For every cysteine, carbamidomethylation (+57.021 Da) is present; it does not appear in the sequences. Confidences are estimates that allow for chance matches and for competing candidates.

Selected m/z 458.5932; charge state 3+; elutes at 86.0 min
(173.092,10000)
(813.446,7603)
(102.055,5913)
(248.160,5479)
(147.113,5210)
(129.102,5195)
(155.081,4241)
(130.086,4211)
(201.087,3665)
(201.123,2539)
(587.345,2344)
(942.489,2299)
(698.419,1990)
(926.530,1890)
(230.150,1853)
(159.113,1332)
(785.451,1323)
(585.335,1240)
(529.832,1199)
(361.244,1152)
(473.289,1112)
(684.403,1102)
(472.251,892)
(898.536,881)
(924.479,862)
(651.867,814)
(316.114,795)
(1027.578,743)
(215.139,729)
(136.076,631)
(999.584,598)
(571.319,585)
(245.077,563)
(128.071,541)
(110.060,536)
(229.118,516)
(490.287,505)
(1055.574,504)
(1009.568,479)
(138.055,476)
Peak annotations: 147.113 = y1 | 248.160 = y2 | 361.244 = y3 | 490.287 = y4 | 473.289 = y8++ | 529.832 = y9++ | 587.345 = y10++ | 651.867 = y11++ | 201.087 = b2 | 316.114 = b3 | 129.102 = y1-H2O | 130.086 = y1-NH3 | 230.150 = y2-H2O | 173.092 = a2 | 201.123 = int(IS) | 215.139 = int(IT) | 229.118 = int(DI) | 245.077 = int(ED) | 472.251 = int(DISR) | 102.055 = immonium E
Putative peptide: AEDISRVLEITK [99%]
Modified residues: none; Molecular formula: C59H104N16O21; Mass error: +1.1 ppm; Bond coverage: 8 of 11; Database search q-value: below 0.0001; Protein match: 11-beta-hydroxysteroid dehydrogenase type 2 (Hsd11b2, P51661); Protein positions: 142-153; Precursor neutral mass: 1372.758 Da; Stretches of unproven order: S5-L8

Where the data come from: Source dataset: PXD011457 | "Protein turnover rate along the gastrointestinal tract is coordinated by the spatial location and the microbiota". Source organism: Mus musculus. Sample details: fraction: SAX fraction pH 11. The peptides result from digestion with trypsin. Fragment ions were generated by HCD.